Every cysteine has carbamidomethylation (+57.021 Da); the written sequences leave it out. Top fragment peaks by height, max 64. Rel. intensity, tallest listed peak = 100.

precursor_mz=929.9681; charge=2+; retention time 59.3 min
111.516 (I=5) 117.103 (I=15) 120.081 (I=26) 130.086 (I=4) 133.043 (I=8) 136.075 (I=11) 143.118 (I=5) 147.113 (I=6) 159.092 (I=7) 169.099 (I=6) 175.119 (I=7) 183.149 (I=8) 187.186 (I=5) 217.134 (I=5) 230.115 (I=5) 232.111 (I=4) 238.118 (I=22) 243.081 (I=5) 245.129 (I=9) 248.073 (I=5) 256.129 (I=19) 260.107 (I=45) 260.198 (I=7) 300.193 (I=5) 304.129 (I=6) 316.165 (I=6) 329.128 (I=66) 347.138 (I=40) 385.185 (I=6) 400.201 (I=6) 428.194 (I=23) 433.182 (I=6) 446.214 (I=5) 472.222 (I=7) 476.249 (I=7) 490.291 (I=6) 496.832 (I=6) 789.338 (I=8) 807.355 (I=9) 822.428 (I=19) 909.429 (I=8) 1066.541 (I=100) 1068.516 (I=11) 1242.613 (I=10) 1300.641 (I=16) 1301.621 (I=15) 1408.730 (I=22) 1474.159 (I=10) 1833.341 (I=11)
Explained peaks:
y1: 147.11
y2: 260.20
y4: 490.29
y8: 822.43
y10: 1066.54
y12: 1300.64
b2: 260.11
b3: 347.14
b4: 446.21
y1-NH3: 130.09
y9-H2O^2: 476.25
b3-H2O: 329.13
b4-H2O: 428.19
a2: 232.11
internal FP-CO: 217.13
internal FP: 245.13
internal CS: 248.07
internal SVI: 300.19
imm(F): 120.08
imm(C(cam)): 133.04
Best hit: VCSVISFPFGTSSTEIK
Assignment confidence: firm
PTMs: only the fixed ones
Molecular formula: C83H131N19O27S
Intensity explained: 60%
Neutral mass: 1857.922 Da
Residues whose order the peaks leave open: V1-C2, S6-F7, P8-F9, G10-S13, T14-E15

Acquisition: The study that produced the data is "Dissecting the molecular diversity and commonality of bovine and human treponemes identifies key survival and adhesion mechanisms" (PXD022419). Digestion of the proteins employed trypsin. The mass spectrometer used for acquisition was Q Exactive.